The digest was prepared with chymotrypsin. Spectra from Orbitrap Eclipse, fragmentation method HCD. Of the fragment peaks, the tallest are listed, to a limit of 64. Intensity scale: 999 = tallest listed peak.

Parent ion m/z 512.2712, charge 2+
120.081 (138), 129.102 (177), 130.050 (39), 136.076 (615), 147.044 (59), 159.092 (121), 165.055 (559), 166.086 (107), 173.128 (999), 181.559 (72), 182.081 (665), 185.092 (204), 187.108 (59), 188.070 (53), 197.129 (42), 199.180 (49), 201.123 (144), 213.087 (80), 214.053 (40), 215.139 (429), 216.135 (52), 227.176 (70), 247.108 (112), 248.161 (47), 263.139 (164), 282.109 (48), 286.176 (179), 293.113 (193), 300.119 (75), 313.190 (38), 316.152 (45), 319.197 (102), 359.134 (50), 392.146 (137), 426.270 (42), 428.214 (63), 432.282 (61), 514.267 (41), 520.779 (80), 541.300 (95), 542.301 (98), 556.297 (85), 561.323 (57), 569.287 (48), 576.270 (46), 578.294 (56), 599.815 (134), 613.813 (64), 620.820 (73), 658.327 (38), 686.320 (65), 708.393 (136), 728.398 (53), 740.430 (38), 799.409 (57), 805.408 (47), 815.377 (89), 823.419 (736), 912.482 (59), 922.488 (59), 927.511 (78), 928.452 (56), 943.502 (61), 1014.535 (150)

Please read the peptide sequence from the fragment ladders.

The uncharged mass of the precursor at m/z 512.2712 (2+) is 1022.528 Da.

y ions: C-terminus first, starting mass water plus a proton (19.018):
y2 248.161: +229.143 = perhaps K + T (order unknown)
y3 319.197: +71.036 = A
y4 432.282: +113.085 = L/I
y5 561.323: +129.041 = E
y6 708.393: +147.070 = F
y7 823.419: +115.026 = D
y8 922.488: +99.069 = V
Taking the last y ion from MH+ leaves 101.05 = T

b ladder, starting at 1.007 for a proton, read from the N-terminus:
b2 201.123: +200.116 = perhaps L/I + S, or T + V (order unknown)
b3 316.152: +115.029 = D

Putting the steps together: TVDFELA[gap 229.143]. This is not a full sequence. L stands for leucine or isoleucine, which have the same mass.

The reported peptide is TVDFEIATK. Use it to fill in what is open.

229.143 Da is TK, whose residues add up to 229.143.
The whole peptide comes to 1022.528 Da, against 1022.528 measured.

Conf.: 0.99
What each peak is:
* 120.081 = imm(F)
* 129.102 = y1-H2O
* 173.128 = a2
* 201.123 = b2
* 248.161 = y2
* 286.176 = int. IAT
* 316.152 = b3
* 319.197 = y3
* 392.146 = int. DFE
* 432.282 = y4
* 561.323 = y5
* 708.393 = y6
* 805.408 = y7-H2O
* 823.419 = y7
* 922.488 = y8